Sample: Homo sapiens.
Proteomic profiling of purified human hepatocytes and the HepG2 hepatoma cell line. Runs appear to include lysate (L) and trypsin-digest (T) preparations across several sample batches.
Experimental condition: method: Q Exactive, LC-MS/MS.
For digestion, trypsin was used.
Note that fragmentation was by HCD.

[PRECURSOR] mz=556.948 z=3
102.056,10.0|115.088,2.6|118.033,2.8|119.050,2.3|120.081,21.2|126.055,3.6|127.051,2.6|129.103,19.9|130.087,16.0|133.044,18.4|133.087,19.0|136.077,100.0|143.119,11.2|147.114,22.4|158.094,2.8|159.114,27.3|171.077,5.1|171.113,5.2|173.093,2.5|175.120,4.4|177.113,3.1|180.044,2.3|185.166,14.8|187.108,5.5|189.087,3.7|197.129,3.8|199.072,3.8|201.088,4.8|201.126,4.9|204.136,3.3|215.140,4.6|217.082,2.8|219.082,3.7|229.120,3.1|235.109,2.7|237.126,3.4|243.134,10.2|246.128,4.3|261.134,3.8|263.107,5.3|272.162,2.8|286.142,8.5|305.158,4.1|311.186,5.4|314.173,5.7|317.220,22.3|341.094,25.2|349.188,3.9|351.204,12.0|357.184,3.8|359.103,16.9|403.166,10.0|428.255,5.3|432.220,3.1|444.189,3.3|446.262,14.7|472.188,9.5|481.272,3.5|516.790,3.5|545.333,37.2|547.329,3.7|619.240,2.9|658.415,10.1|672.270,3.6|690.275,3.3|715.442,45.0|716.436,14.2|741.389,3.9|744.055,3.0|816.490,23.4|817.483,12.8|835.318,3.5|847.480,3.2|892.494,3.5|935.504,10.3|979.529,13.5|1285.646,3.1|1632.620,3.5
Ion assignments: 147.114 is y(1); 317.220 is y(3); 159.114 is y(3)++; 446.262 is y(4); 545.333 is y(5); 658.415 is y(6); 715.442 is y(7); 816.490 is y(8); 217.082 is b(2); 619.240 is b(5); 690.275 is b(6); 129.103 is y(1)-H2O; 130.087 is y(1)-NH3; 428.255 is y(4)-H2O; 481.272 is y(9)-H2O++; 516.790 is y(10)-H2O++; 199.072 is b(2)-H2O; 359.103 is b(3)-H2O; 472.188 is b(4)-H2O; 672.270 is b(6)-H2O; 835.318 is b(7)-H2O; 102.056 is a(1); 189.087 is a(2); 143.119 is internal-GI-CO; 171.113 is internal-GI; 173.093 is internal-EA-CO; 201.088 is internal-EA; 201.126 is internal-VQ[Deamidated]-CO; 215.140 is internal-LE-CO; 229.120 is internal-VQ[Deamidated]; 235.109 is internal-AY; 243.134 is internal-LE; 272.162 is internal-TGI; 286.142 is internal-VQ[Deamidated]G; 314.173 is internal-LEA; 403.166 is internal-C[Carbamidomethyl]LE; 133.044 is immonium C(cam); 136.077 is immonium Y
Leading candidate: ESC[Carbamidomethyl]LEAYTGIVQ[Deamidated]GLK
P(correct): 99%
Modifications: carbamidomethylation on C3 and deamidation on Q12
Elemental formula: C72H117N17O26S
Backbone bonds with an ion: 10 of 14
Protein match: Importin subunit beta-1 (KPNB1, Q14974)
Position in protein: 763-777
Protein's organism: Homo sapiens
Neutral mass: 1667.822 Da
Stretches of unproven order: E1-S2, C3-E5, G13-L14